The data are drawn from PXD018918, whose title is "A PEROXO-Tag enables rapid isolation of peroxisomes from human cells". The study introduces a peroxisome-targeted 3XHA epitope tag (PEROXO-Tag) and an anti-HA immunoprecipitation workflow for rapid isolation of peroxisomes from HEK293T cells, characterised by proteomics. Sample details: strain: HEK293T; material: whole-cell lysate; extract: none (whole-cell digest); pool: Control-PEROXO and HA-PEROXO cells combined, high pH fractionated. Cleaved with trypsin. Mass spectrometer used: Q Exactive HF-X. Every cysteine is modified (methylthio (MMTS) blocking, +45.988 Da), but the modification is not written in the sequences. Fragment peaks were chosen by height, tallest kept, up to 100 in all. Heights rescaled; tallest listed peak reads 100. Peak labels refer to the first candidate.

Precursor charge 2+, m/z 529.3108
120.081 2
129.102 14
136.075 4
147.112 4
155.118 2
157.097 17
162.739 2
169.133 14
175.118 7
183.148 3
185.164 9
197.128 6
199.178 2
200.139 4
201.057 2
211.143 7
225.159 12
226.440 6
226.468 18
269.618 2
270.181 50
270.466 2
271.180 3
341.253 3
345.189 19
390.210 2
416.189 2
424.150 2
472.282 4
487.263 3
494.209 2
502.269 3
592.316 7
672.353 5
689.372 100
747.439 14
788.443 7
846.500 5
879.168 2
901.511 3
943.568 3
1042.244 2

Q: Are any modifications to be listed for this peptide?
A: Nope.

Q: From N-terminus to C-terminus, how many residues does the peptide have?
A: Length: 11 residues.

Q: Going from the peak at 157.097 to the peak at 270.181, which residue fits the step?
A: For a gap of 113.084, the match is leucine or isoleucine (L/I), with residue mass 113.084.

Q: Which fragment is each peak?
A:
m/z 120.081: imm F
m/z 129.102: a2
m/z 157.097: b2
m/z 169.133: internal-VP-CO
m/z 175.118: y1
m/z 197.128: internal-VP
m/z 270.181: b3
m/z 345.189: y7++
m/z 416.189: internal-PGGFG
m/z 592.316: y6
m/z 672.353: y7-NH3
m/z 689.372: y7
m/z 788.443: y8
m/z 901.511: y9

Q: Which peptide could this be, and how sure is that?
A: GVLVPGGFGVR
Probability correct: 99%

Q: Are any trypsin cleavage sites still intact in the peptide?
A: Zero missed sites.

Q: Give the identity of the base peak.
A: That peak, m/z 689.372, is y7: the last 7 residues (PGGFGVR), charge 1+.

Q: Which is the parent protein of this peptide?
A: CTP synthase 1 (CTPS1, P17812), residues 366 to 376.

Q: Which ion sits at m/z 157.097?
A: mz=157.097; ion=b2; description=the first 2 residues (GV), charge 1+